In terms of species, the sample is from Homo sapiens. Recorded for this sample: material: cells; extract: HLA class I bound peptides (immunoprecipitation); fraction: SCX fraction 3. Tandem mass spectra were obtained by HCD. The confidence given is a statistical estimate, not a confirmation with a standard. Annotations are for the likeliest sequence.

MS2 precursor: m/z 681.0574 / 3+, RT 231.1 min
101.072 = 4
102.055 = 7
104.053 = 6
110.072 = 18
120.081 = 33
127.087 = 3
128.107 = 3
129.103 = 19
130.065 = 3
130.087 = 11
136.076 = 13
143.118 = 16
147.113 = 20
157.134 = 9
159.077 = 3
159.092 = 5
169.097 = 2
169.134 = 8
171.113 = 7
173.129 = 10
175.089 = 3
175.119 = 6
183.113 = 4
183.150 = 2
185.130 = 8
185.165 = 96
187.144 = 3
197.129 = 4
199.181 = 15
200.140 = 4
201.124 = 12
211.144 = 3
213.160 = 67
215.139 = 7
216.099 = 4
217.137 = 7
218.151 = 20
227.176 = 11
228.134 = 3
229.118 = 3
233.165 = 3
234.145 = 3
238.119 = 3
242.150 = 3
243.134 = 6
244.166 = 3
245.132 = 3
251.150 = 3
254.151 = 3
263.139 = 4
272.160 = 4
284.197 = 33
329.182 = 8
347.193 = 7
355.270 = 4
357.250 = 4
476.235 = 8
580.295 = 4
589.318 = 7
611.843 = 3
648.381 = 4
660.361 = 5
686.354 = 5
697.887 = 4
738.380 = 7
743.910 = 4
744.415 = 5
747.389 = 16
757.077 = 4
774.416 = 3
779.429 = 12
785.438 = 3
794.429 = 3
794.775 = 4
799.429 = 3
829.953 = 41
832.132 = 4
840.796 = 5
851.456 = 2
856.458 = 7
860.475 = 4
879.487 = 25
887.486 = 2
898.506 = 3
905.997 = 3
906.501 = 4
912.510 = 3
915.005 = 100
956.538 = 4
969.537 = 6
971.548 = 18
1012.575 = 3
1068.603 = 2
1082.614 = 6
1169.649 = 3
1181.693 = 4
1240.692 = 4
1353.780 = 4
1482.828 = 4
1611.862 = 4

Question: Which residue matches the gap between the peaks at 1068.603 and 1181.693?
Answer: Difference 113.090, in line with leucine or isoleucine (L/I) (residue mass 113.084).

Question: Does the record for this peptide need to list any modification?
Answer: Yes. The peptide carries the following: deamidation on N10.

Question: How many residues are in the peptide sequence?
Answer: 19 residues in total.

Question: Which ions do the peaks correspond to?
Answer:
y1 +K	147.113
y2 +A	218.151
y3 +E	347.193
y4 +E	476.235
y5 +L	589.318
y6 +A	660.361
y7 +S	747.389
y8 +I	860.475
y13 2+	743.910
y14 2+ +A	779.429
y15 2+ +T	829.953
y16 2+ +V	879.487
y17 2+ +A	915.005
y18 2+ +L	971.548
b2 +VL	213.160
b3 +A	284.197
b10	1068.603
b11 +L	1181.693
b17 2+	912.510
y1-H2O	129.103
y1-NH3	130.087
y2-H2O	200.140
y2-NH3	201.124
y3-H2O	329.182
y9-NH3	956.538
y17-H2O 2+	905.997
y17-NH3 2+	906.501
a2	185.165
int(AV-CO)	143.118
int(LA-CO)	157.134
int(SA)	159.077
int(AV)	171.113
int(LA)	185.130
int(LI-CO)	199.181
int(LE-CO)	215.139
int(LI)	227.176
int(N(+0.98)L)	229.118
int(LE)	243.134
int(AVT-H2O)	254.151
int(AVT)	272.160
immonium E	102.055
y13 2+ M+1	744.415

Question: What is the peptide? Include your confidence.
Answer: VLAVTAIREN(+0.98)LISALEEAK
Confidence: 99%

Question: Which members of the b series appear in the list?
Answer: b2, b3, b10, b11 and b17.